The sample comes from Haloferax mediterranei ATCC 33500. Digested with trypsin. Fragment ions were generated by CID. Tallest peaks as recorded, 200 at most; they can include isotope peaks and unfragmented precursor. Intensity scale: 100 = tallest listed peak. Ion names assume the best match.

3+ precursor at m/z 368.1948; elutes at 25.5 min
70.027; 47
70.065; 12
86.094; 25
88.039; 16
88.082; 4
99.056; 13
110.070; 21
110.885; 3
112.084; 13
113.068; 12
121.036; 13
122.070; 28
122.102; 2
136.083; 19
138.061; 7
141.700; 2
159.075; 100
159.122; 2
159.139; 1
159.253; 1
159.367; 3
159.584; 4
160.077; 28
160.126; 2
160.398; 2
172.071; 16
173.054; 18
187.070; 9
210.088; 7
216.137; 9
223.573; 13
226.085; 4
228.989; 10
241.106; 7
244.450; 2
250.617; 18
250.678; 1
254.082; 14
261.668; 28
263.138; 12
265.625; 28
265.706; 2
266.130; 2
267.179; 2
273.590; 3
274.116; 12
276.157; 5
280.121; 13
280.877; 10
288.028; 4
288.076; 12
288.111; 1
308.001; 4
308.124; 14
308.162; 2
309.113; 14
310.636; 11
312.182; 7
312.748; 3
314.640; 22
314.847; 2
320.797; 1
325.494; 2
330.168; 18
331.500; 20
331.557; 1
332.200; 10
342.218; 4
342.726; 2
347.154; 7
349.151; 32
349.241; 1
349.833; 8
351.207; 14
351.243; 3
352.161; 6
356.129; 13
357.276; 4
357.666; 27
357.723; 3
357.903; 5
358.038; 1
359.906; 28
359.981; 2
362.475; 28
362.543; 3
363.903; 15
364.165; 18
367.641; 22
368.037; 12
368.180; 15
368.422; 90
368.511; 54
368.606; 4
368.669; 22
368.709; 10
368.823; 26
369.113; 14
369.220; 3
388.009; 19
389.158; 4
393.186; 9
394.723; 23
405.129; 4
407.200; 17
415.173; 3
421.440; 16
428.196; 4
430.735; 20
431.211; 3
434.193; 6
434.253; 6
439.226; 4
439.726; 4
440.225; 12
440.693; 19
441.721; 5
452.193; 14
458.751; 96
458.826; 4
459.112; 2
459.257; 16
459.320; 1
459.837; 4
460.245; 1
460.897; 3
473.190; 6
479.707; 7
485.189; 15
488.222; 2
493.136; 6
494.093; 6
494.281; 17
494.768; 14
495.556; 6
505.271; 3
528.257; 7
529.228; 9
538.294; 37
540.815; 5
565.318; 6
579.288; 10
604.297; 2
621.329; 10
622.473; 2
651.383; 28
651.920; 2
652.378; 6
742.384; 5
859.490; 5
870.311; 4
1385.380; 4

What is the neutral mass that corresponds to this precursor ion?
1101.563 Da = 3 × (m/z − 1.00728).

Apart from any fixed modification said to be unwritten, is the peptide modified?
No, there is none to report.

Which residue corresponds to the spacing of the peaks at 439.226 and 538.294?
That is a gap of 99.068, so it matches valine (V) (residue mass 99.068).

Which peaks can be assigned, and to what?
439.226 [y3 +YTR], 538.294 [y4 +V], 651.383 [y5 +I], 394.723 [y6^2+ +H], 859.490 [y7 +A], 458.751 [y8^2+ +G], 494.281 [y9^2+ +A], 187.070 [b2 +DA], 452.193 [b5 +GAH], 226.085 [b3-H2O], 88.039 [a1], 159.075 [a2], 86.094 [Imm-L/I], 110.070 [Imm-H], 459.257 [y8^2+ 13C]

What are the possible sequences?
DAGAHIVYTR - 0.99